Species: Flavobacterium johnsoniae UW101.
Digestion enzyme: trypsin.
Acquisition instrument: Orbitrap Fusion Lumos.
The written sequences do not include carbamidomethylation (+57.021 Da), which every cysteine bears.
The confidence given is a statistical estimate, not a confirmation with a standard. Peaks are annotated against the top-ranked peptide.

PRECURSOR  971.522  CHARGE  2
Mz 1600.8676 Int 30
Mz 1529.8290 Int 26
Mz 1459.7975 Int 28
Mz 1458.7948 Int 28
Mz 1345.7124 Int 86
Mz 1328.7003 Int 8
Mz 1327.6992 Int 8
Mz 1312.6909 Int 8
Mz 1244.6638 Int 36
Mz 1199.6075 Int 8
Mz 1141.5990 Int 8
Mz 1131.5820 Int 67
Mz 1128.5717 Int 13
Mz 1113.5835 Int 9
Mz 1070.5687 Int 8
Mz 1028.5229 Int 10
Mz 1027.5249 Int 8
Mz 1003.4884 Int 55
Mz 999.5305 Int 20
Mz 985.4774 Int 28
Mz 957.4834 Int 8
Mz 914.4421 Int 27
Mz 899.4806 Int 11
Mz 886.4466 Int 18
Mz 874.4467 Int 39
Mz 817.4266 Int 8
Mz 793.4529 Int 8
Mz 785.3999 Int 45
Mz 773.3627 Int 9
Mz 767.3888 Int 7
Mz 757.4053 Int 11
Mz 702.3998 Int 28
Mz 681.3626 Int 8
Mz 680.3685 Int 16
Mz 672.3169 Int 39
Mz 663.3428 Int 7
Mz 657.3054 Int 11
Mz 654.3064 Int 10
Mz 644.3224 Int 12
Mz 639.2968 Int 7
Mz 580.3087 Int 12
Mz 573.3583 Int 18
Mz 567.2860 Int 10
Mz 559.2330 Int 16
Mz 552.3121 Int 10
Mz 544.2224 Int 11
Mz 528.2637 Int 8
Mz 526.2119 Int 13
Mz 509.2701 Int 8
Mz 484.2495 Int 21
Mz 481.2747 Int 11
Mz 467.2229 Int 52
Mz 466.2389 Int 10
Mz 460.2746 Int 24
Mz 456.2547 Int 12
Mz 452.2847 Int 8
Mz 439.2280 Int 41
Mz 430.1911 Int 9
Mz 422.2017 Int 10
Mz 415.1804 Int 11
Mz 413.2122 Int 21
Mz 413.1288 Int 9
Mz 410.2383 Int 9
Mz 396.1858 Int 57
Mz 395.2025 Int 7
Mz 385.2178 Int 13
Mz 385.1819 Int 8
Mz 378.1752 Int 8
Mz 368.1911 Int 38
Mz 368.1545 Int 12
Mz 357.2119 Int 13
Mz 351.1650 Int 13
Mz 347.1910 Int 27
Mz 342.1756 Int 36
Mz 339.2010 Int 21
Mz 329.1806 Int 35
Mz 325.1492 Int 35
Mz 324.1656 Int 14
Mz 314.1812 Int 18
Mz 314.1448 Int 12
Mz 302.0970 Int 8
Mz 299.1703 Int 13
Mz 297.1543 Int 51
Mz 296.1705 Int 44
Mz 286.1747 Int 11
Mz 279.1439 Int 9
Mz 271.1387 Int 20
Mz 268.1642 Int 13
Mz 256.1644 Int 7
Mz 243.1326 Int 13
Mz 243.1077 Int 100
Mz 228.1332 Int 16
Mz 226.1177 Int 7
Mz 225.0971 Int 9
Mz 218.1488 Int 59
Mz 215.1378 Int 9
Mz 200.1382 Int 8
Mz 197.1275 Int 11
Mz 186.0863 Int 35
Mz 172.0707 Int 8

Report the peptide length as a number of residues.
A total of 19 residues.

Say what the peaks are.
  218.1488 y2
  347.1910 y3
  460.2746 y4
  573.3583 y5
  702.3998 y6
  817.4266 y7
  874.4467 y8
  1003.4884 y9
  1131.5820 y10
  1244.6638 y11
  1345.7124 y12
  1458.7948 y13
  1529.8290 y14
  1600.8676 y15
  186.0863 b2
  243.1077 b3
  342.1756 b4
  413.2122 b5
  484.2495 b6
  200.1382 y2-H2O
  329.1806 y3-H2O
  985.4774 y9-H2O
  1327.6992 y12-H2O
  225.0971 b3-H2O
  324.1656 b4-H2O
  325.1492 b4-NH3
  395.2025 b5-H2O
  396.1858 b5-NH3
  466.2389 b6-H2O
  467.2229 b6-NH3
  580.3087 b7-NH3
  680.3685 b8-H2O
  793.4529 b9-H2O
  314.1812 a4
  385.2178 a5
  456.2547 a6
  172.0707 int(NG)
  197.1275 int(IT-H2O)
  215.1378 int(IT)
  228.1332 int(GVA)
  243.1326 int(EL)
  256.1644 int(AAI)
  268.1642 int(AIT-H2O)
  271.1387 int(NGV)
  286.1747 int(AIT)
  299.1703 int(GVAA)
  302.0970 int(EGD)
  357.2119 int(AAIT)
  415.1804 int(GDEL)
  430.1911 int(KEGD)
  1328.7003 y12-H2O+i
  1459.7975 y13+i

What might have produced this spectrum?
ANGVAAITIKEGDELLEAK
P(correct): 95%

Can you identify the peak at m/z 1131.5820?
At m/z 1131.5820 the ion is y10, which denotes the last 10 residues (KEGDELLEAK), charge 1+.

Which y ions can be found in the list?
y2, y3, y4, y5, y6, y7, y8, y9, y10, y11, y12, y13, y14 and y15.

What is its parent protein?
DNA gyrase subunit A (gyrA, A5FGR8), residues 636 to 654.

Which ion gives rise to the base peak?
Ion: b3. m/z: 243.1077. Corresponds to the first 3 residues (ANG), charge 1+.